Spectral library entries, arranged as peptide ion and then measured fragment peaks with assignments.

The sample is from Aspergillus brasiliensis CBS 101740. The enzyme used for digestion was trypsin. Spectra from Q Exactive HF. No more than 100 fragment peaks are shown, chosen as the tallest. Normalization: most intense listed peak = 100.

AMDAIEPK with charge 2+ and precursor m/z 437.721
70.066/9 [imm P]
72.081/19
82.834/4
84.081/7 [imm K-NH3]
86.097/100 [imm L/I]
86.255/2
96.107/3
98.984/5
102.055/3 [imm E]
104.053/5 [imm M]
107.740/3
110.071/6
125.108/2
127.086/42
129.102/11 [y1-H2O+]
130.086/5 [y1-NH3+]
136.075/5
142.122/8
147.112/12 [y1+]
152.107/4
163.393/2
169.134/2
175.090/33 [a2+]
175.118/10
187.144/14
197.127/4
199.180/30
203.084/6 [b2+]
215.139/6
226.155/7 [y2-H2O+]
227.175/8
244.165/39 [y2+]
258.144/5
276.154/5
286.139/7
288.119/3
300.152/2 [int(DAI)]
302.582/5
318.112/4 [b3+]
319.111/3
355.197/6 [y3-H2O+]
375.223/4
383.213/2
387.183/3
397.170/2
422.115/2
441.693/3
557.328/3 [y5+]
577.296/4
589.313/2
630.310/3
647.329/3
648.326/12
660.354/9
672.355/9 [y6+]
761.403/6
How sure: fairly confident

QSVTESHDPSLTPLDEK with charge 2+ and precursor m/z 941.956
131.071/7
147.112/12 [y1+]
160.977/6
184.241/7
216.097/8 [b2+]
253.092/7 [int(HD)]
258.143/25 [y2-H2O+]
276.156/31 [y2+]
297.154/11 [b3-H2O+]
302.606/26
326.169/20 [int(PLD)]
340.124/12 [int(SHD)]
381.174/8
391.180/22 [y3+]
399.186/9 [b4-NH3+]
427.220/9 [int(TPLD)]
455.213/7 [int(PLDE)]
509.254/7
570.212/7
601.318/100 [y5+]
702.364/21 [y6+]
785.875/7
866.358/25 [b8-H2O+]
867.350/56 [b8-NH3+]
868.342/18
884.355/20
924.432/7
932.942/10 [p-H2O++]
933.440/46 [p-NH3++]
934.432/19
999.534/75 [y9+]
1009.528/7
1114.557/17 [y10+]
1247.544/18
1251.595/9
1264.565/9 [b12-H2O+]
1265.551/22 [b12-NH3+]
1282.575/9 [b12+]
1338.655/12 [y12+]
1906.817/7
How sure: confident

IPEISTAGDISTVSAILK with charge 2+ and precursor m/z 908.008
126.994/8
129.103/28 [y1-H2O+]
130.086/11 [y1-NH3+]
133.078/7
136.076/11
147.113/19 [y1+]
158.868/8
159.077/8 [int(SA)]
168.873/9
175.120/16
179.099/8
183.150/20 [a2+]
183.362/9
197.128/10
199.108/12 [int(PE-CO)]
211.144/23 [b2+]
214.119/11
227.103/71 [int(PE)]
260.197/26 [y2+]
340.187/100 [b3+]
373.278/8 [y3+]
425.274/19 [a4+]
427.222/11 [int(PEIS)]
453.271/14 [b4+]
510.259/10
531.349/11 [y5+]
599.309/9
623.313/16
644.344/9
818.500/16 [y8+]
849.425/9
851.464/22 [y17++]
900.445/9
931.587/19 [y9+]
957.515/11
1077.067/11
1103.638/43 [y11+]
1104.626/16
1149.590/11
1174.664/39 [y12+]
1245.587/16
1275.715/27 [y13+]
1302.611/11
1303.629/13
1362.751/50 [y14+]
1604.863/11 [y16+]
1605.846/16
How sure: confident

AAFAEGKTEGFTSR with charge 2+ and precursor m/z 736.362
103.424/17
105.087/16
107.727/21
120.081/100 [imm F]
129.102/38
175.118/21 [y1+]
186.123/18 [int(GK)]
200.101/22
290.149/67 [b3+]
361.186/22 [b4+]
567.286/26 [y5+]
665.313/30 [y12++]
696.322/24 [y6+]
797.370/66 [y7+]
982.487/60 [y9+]
1111.527/50 [y10+]
1182.561/36 [y11+]
How sure: confident